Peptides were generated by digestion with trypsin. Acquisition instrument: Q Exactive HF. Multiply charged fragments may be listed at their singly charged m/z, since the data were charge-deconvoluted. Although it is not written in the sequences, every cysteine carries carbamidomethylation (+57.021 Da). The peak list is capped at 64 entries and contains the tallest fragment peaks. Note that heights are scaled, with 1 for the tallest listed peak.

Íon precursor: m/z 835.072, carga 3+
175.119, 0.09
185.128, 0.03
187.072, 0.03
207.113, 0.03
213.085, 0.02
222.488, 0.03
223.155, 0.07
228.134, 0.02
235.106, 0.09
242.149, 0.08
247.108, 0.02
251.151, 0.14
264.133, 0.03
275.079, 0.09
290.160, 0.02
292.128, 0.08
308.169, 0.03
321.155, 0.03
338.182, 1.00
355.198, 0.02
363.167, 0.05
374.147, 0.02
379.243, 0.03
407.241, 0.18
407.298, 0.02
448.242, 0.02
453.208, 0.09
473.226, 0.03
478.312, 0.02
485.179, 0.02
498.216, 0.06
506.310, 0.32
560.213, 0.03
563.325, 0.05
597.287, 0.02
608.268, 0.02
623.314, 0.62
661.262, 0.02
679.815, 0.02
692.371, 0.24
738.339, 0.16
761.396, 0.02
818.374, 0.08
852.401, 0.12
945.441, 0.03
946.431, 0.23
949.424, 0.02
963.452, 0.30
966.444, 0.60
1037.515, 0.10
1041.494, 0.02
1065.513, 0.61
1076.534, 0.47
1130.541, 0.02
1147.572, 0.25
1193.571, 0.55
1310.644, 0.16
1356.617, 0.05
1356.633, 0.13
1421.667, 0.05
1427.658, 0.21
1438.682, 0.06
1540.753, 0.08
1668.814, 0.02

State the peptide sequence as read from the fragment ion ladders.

The precursor appears at m/z 835.072 with charge 3+; its neutral mass is 2502.194 Da.

y series | from C-terminus | start H2O + H+ (19.018):
y1 175.119: +156.101 = R
y2 338.182: +163.063 = Y
y3 453.208: +115.026 = D
y5 623.314: +170.106 = possibly A + V, or G + L/I
y6 738.339: +115.025 = D
y8 963.452: +225.113 = possibly P + Q
y9 1076.534: +113.082 = L/I
y10 1147.572: +71.038 = A
y11 1310.644: +163.072 = Y
Final y -> MH+: 1192.56 = a gap that this step does not resolve

b series, read from the N-terminus, starting from a proton (1.007):
b2 251.151: +250.144 = possibly H + L/I
b3 308.169: +57.018 = G
b4 407.241: +99.072 = V
b5 506.310: +99.069 = V
b6 563.325: +57.015 = G
b7 692.371: +129.046 = E
b8 852.401: +160.030 = C(+57.02)
b9 966.444: +114.043 = N
b10 1065.513: +99.069 = V
b11 1193.571: +128.058 = Q
b12 1356.633: +163.062 = Y
b13 1427.658: +71.025 = A
b14 1540.753: +113.095 = L/I
b15 1668.814: +128.061 = Q

Given the precursor mass, the b ion at 1668.814 and the y ion at 738.339 break bonds that are 97.06 apart: P

The steps fix [gap 250.144]GVVGECNVQYALQPD[gap 170.106]DYR, where a mass stands for residues that they leave open. Read L as L or I.

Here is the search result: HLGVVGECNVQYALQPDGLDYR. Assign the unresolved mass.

250.144 Da is HL, whose residues add up to 250.143.
170.106 Da is GL, whose residues add up to 170.106.
The whole peptide comes to 2502.196 Da, against 2502.194 measured.

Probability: 99%
Peaks accounted for: 175.119 [y1], 185.128 [int. AL], 187.072 [int. GE], 207.113 [int. YA-CO], 213.085 [int. PD], 223.155 [a2], 228.134 [int. VQ], 235.106 [int. YA], 242.149 [int. LQ], 251.151 [b2], 264.133 [int. QY-CO], 275.079 [int. CN], 290.160 [b3-H2O], 292.128 [int. QY], 308.169 [b3], 321.155 [y2-NH3], 338.182 [y2], 363.167 [int. QYA], 374.147 [int. CNV], 379.243 [a4], 407.241 [b4], 453.208 [y3], 473.226 [y8-H2O++], 478.312 [a5], 498.216 [int. PDGLD], 506.310 [b5], 563.325 [b6], 597.287 [b11++], 623.314 [y5], 692.371 [b7], 738.339 [y6], 818.374 [y7-NH3], 852.401 [b8], 945.441 [y8-H2O], 946.431 [y8-NH3], 949.424 [b9-NH3], 963.452 [y8], 966.444 [b9], 1037.515 [a10], 1065.513 [b10], 1076.534 [y9], 1130.541 [y10-NH3], 1147.572 [y10], 1193.571 [b11], 1310.644 [y11], 1356.633 [b12], 1421.667 [y12-NH3], 1427.658 [b13], 1438.682 [y12], 1540.753 [b14], 1668.814 [b15]